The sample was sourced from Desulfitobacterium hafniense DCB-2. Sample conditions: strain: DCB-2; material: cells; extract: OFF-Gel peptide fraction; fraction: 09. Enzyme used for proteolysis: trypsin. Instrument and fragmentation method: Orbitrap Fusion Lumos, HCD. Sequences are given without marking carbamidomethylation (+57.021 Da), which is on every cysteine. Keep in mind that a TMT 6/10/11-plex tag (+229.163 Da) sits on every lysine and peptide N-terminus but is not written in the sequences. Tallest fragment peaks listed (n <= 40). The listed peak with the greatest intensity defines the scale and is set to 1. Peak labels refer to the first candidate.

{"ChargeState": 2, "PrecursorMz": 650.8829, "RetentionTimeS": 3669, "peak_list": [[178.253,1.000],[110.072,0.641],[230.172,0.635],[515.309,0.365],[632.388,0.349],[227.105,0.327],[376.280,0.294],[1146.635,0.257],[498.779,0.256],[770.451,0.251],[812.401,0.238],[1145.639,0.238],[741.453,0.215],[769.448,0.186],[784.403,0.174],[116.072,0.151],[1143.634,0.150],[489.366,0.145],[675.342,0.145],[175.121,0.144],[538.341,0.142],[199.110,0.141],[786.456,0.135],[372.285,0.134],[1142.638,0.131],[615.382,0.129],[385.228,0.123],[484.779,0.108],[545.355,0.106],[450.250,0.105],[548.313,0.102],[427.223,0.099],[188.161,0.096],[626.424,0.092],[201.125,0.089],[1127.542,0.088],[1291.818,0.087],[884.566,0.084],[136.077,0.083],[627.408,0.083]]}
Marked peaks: {"376.280": "y1 +K", "489.366": "y2 +I", "626.424": "y3 +H", "786.456": "y4 +C", "515.309": "b3 +GID", "675.342": "b4 +C", "812.401": "b5 +H", "498.779": "y6-H2O 2+", "372.285": "a2", "784.403": "a5", "110.072": "imm H", "230.172": "whole tag"}
Ranking:
* GIDCHIK - 95%
PTMs: only the fixed ones; Molecular formula: C51[13C]8H99N13[15N]2O15S; Theoretical neutral mass: 1299.7375 Da; Cleavages seen: 4 of 6; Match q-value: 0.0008; Observed mass: 1299.751 Da; Order not shown by the fragments: G1-D3